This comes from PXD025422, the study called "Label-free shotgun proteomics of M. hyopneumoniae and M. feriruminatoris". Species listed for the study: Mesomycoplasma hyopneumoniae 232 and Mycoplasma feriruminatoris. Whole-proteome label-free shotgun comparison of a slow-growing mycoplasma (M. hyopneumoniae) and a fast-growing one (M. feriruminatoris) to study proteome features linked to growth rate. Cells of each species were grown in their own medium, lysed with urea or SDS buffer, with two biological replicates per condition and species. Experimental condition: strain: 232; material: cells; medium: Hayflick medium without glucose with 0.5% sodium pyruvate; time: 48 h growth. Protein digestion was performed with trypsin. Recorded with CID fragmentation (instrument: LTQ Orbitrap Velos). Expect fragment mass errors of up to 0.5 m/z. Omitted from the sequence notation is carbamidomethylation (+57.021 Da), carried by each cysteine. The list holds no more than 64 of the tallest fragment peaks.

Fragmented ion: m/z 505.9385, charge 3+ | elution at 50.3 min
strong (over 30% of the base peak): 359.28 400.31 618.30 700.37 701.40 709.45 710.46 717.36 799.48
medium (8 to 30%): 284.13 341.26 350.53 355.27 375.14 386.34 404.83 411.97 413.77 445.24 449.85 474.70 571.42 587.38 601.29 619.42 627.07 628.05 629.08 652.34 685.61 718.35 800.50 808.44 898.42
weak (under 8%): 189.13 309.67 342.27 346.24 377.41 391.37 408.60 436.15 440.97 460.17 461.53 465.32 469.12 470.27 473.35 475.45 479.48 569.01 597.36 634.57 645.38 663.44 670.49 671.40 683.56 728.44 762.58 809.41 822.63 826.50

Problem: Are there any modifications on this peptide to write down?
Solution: No.

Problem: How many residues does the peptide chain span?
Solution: Length: 13 residues.

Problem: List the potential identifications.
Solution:
  KETLDLVVNENNK (confident, 99%)

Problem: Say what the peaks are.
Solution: 309.67 = y5^2, 341.26 = b3-H2O, 359.28 = y6^2 or b3, 375.14 = y3, 400.31 = b7^2, 449.85 = b8^2, 465.32 = y8^2, 571.42 = b10^2, 587.38 = b5, 601.29 = y5-NH3, 618.30 = y5, 619.42 = y5 isotope, 685.61 = b12^2 or y12-H2O^2, 700.37 = b6, 701.40 = b6 isotope, 717.36 = y6, 718.35 = y6 isotope, 799.48 = b7, 800.50 = b7 isotope, 898.42 = b8

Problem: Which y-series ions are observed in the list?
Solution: y3, y5, y6 and y8.

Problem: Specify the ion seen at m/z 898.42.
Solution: m/z 898.42 = b8; the first 8 residues (KETLDLVV), charge 1+.

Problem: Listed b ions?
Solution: b5, b6, b7, b8 and b10.

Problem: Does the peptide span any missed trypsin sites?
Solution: 1 altogether: after K1.